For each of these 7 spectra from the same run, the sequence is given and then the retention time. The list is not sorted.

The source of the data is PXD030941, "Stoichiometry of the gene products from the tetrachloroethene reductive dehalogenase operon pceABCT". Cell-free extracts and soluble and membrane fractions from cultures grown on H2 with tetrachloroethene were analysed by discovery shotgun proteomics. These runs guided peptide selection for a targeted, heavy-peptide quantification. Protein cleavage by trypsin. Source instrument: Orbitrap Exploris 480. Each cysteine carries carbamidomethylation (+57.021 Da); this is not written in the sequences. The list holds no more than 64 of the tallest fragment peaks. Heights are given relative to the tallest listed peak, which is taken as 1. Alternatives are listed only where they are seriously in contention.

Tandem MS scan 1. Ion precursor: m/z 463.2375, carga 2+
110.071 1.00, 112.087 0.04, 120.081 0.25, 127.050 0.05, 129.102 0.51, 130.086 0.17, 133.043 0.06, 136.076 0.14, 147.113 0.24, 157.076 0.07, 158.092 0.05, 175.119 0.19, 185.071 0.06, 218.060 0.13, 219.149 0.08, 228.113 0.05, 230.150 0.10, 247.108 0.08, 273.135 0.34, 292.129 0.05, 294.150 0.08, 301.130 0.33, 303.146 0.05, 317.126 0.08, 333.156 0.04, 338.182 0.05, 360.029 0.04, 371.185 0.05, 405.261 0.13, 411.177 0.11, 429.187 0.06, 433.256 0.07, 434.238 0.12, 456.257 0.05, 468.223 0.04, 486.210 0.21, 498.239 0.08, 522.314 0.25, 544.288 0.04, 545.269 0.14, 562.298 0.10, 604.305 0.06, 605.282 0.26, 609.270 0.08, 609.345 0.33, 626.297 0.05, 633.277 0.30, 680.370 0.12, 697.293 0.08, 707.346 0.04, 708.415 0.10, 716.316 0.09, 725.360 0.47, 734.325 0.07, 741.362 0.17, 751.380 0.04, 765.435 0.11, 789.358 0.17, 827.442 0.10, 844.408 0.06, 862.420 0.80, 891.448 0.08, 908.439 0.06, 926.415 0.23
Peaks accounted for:
m/z 175.119: y_1 +R
m/z 522.314: y_4 +PIH
m/z 609.345: y_5 +S
m/z 708.415: y_6 +V
m/z 765.435: y_7 +G
m/z 218.060: b_2 +CG
m/z 317.126: b_3 +V
m/z 158.092: y_1-17
m/z 133.043: a_1
m/z 110.071: H immonium
m/z 112.087: R-17 immonium
Leading candidate: CGVSPIHR
ID confidence: firm
Probably co-isolated: HYQGFM[+15.9949]K/2 at m/z 463.71, with y_1 147.113, y_2 294.150, b_2 301.130, b_3 429.187, b_4 486.210, y_4 498.239, y_5 626.297, b_5 633.277, y_6 789.358
RT: 35.5 min

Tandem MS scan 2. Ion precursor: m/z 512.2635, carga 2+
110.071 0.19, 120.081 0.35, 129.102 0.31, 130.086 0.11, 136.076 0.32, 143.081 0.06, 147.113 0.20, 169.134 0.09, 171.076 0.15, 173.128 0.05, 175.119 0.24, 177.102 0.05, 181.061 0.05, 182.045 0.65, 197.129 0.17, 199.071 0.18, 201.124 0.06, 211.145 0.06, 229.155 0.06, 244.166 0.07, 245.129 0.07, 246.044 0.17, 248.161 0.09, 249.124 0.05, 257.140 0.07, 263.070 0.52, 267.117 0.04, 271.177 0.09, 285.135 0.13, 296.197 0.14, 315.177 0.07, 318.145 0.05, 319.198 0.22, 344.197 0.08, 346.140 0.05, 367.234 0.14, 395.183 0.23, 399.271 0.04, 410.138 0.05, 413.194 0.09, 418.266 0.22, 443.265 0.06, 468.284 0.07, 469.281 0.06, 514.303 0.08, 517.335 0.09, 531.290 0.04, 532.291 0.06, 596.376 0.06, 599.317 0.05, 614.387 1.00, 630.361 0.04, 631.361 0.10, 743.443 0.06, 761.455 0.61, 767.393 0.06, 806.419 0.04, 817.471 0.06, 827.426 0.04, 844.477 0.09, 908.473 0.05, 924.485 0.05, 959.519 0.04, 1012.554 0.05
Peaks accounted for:
m/z 147.113: y_1 +K
m/z 248.161: y_2 +T
m/z 319.198: y_3 +A
m/z 418.266: y_4 +V
m/z 517.335: y_5 +V
m/z 614.387: y_6 +P
m/z 761.455: y_7 +F
m/z 263.070: b_2 +DM[+15.9949]
m/z 410.138: b_3 +F
m/z 129.102: y_1-18
m/z 130.086: y_1-17
m/z 201.124: y_4-17^2
m/z 596.376: y_6-18
m/z 743.443: y_7-18
m/z 199.071: b_2-64
m/z 346.140: b_3-64
m/z 169.134: internal PV-28
m/z 197.129: internal PV
m/z 245.129: internal FP
m/z 296.197: internal PVV
m/z 344.197: internal FPV
m/z 367.234: internal PVVA
m/z 443.265: internal FPVV
m/z 468.284: internal PVVAT
m/z 120.081: F immonium
Leading candidate: DM[+15.9949]FPVVATK
ID confidence: firm
RT: 53.6 min

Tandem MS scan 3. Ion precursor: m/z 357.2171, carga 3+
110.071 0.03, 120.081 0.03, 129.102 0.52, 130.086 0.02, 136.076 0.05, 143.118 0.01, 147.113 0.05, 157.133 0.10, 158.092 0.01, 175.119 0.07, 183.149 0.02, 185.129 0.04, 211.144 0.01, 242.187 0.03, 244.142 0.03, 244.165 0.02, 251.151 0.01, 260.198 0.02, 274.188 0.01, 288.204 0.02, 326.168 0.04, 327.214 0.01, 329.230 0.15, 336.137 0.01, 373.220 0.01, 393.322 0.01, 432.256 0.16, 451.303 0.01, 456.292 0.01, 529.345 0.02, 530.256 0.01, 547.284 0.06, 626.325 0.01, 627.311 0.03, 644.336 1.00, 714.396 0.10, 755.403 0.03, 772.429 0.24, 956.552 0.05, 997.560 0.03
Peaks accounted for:
m/z 175.119: y_1 +R
m/z 274.188: y_2 +V
m/z 432.256: y_4 +SA
m/z 547.284: y_5 +D
m/z 644.336: y_6 +P
m/z 772.429: y_7 +K
m/z 956.552: y_9 +AL
m/z 185.129: b_2 +IA
m/z 158.092: y_1-17
m/z 327.214: y_3-18
m/z 530.256: y_5-17
m/z 626.325: y_6-18
m/z 627.311: y_6-17
m/z 755.403: y_7-17
m/z 157.133: a_2
m/z 242.187: internal LK
Leading candidate: IALKPDSAVR
ID confidence: firm
RT: 43.7 min

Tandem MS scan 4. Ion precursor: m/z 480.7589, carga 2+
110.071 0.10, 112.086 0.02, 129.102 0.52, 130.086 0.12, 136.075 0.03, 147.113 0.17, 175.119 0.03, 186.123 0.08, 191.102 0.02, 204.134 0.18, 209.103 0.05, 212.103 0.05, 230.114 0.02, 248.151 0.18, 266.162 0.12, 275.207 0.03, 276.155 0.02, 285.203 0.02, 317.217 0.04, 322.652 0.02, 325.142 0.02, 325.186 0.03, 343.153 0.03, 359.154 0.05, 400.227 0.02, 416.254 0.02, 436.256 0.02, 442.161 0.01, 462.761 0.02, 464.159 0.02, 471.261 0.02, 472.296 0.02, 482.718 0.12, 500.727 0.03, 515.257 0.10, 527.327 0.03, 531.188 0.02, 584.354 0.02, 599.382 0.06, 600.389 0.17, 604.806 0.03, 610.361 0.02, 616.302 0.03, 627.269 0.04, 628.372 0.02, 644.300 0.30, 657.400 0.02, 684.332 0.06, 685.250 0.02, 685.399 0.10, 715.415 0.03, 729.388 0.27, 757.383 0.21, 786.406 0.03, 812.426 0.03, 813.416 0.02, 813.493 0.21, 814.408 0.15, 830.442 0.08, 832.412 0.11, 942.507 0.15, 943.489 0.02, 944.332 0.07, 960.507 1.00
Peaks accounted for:
m/z 147.113: y_1 +K
m/z 204.134: y_2 +G
m/z 317.217: y_3 +I
m/z 832.412: y_7
m/z 285.203: b_2 +KR
m/z 400.227: b_3 +D
m/z 515.257: b_4 +D
m/z 644.300: b_5 +E
m/z 322.652: b_5^2
m/z 757.383: b_6 +I
m/z 814.408: b_7 +G
m/z 129.102: y_1-18
m/z 130.086: y_1-17
m/z 186.123: y_2-18
m/z 627.269: b_5-17
m/z 616.302: a_5
m/z 729.388: a_6
m/z 786.406: a_7
m/z 960.507: p
m/z 112.086: R-17 immonium
Leading candidate: KRDDEIGK
ID confidence: firm
RT: 25.6 min

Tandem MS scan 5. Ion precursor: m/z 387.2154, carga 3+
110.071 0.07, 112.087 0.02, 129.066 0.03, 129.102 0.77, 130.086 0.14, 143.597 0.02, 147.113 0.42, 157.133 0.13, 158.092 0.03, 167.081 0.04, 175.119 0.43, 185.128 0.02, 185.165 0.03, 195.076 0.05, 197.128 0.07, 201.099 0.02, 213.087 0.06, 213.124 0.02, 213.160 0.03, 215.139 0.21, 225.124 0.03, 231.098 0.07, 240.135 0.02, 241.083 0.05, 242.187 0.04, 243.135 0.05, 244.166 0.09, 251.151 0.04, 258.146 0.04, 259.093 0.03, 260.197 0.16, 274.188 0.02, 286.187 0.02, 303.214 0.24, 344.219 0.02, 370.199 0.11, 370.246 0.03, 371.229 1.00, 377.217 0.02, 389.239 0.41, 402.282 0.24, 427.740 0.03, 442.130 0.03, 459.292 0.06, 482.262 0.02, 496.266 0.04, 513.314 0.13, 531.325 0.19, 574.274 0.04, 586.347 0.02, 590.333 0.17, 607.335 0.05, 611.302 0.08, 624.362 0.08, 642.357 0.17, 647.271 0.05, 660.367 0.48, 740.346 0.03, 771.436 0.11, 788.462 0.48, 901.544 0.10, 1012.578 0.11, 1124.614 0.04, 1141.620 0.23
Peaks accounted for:
m/z 175.119: y_1 +R
m/z 303.214: y_2 +K
m/z 402.282: y_3 +V
m/z 531.325: y_4 +E
m/z 660.367: y_5 +E
m/z 788.462: y_6 +K
m/z 901.544: y_7 +I
m/z 259.093: b_2 +EE
m/z 158.092: y_1-17
m/z 286.187: y_2-17
m/z 143.597: y_2-17^2
m/z 513.314: y_4-18
m/z 642.357: y_5-18
m/z 771.436: y_6-17
m/z 1012.578: y_8-18
m/z 241.083: b_2-18
m/z 482.262: b_4-18
m/z 611.302: b_5-18
m/z 740.346: b_6-18
m/z 231.098: a_2
m/z 371.229: internal EIK
m/z 112.087: R-17 immonium
Leading candidate: EEIKEEVKR
ID confidence: firm
RT: 31.7 min

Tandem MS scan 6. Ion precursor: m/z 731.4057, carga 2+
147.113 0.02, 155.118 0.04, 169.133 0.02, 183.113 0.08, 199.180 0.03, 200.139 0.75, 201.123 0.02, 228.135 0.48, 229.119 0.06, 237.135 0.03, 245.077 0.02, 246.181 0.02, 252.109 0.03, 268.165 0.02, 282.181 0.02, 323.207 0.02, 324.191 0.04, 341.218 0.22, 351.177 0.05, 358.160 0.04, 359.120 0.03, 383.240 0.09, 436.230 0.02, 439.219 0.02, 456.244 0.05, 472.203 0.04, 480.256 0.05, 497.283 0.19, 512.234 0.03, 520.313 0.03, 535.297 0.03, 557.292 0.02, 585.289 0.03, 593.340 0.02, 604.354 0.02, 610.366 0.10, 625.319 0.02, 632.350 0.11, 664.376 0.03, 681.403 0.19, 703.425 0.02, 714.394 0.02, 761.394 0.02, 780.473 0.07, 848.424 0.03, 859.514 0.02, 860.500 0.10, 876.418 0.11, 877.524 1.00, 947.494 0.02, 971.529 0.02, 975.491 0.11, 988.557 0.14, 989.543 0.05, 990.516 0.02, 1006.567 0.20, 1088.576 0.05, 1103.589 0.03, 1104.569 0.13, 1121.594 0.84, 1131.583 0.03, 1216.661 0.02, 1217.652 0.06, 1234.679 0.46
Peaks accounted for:
m/z 147.113: y_1 +K
m/z 246.181: y_2 +V
m/z 383.240: y_3 +H
m/z 497.283: y_4 +N
m/z 610.366: y_5 +I
m/z 681.403: y_6 +A
m/z 780.473: y_7 +V
m/z 877.524: y_8 +P
m/z 1006.567: y_9 +E
m/z 1121.594: y_10 +D
m/z 1234.679: y_11 +I
m/z 228.135: b_2 +NL
m/z 341.218: b_3 +I
m/z 456.244: b_4 +D
m/z 585.289: b_5 +E
m/z 480.256: y_4-17
m/z 593.340: y_5-17
m/z 664.376: y_6-17
m/z 860.500: y_8-17
m/z 988.557: y_9-18
m/z 989.543: y_9-17
m/z 1103.589: y_10-18
m/z 1104.569: y_10-17
m/z 1216.661: y_11-18
m/z 1217.652: y_11-17
m/z 323.207: b_3-18
m/z 324.191: b_3-17
m/z 439.219: b_4-17
m/z 200.139: a_2
m/z 557.292: a_5
m/z 201.123: internal ID-28
m/z 229.119: internal ID
m/z 237.135: internal HV
m/z 245.077: internal DE
m/z 252.109: internal NH
m/z 268.165: internal PVA
m/z 351.177: internal NHV
m/z 358.160: internal IDE
m/z 436.230: internal AINH
m/z 632.350: internal PVAINH
Leading candidate: NLIDEPVAINHVK
ID confidence: firm
RT: 54.6 min

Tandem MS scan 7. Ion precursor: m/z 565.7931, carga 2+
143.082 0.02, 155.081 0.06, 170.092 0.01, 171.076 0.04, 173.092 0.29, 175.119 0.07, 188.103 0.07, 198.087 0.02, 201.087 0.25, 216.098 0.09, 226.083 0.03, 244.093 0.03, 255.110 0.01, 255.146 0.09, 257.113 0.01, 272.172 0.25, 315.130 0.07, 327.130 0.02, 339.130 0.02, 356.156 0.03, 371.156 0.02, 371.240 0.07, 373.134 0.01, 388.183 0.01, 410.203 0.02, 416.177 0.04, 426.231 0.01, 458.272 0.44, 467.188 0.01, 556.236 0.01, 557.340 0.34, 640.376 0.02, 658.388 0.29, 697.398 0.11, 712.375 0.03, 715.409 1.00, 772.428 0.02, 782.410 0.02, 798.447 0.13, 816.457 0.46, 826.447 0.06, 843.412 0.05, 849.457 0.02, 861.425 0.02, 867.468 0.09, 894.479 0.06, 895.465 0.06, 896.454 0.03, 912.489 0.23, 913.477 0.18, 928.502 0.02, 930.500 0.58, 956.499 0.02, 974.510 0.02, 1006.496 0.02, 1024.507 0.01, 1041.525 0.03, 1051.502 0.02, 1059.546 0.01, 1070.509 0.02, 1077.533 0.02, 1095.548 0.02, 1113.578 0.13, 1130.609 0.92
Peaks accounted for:
m/z 175.119: y_1 +R
m/z 272.172: y_2 +P
m/z 371.240: y_3 +V
m/z 458.272: y_4 +S
m/z 557.340: y_5 +V
m/z 658.388: y_6 +T
m/z 715.409: y_7 +G
m/z 816.457: y_8 +T
m/z 930.500: y_9 +N
m/z 1059.546: y_10 +E
m/z 201.087: b_2 +AE
m/z 315.130: b_3 +N
m/z 416.177: b_4 +T
m/z 255.146: y_2-17
m/z 640.376: y_6-18
m/z 697.398: y_7-18
m/z 798.447: y_8-18
m/z 912.489: y_9-18
m/z 913.477: y_9-17
m/z 1041.525: y_10-18
m/z 556.236: b_6-18
m/z 173.092: a_2
m/z 388.183: a_4
m/z 188.103: internal NT-28
m/z 198.087: internal NT-18
m/z 216.098: internal NT
m/z 226.083: internal EN-18
m/z 244.093: internal EN
Leading candidate: AENTGTVSVPR
ID confidence: firm
RT: 42.1 min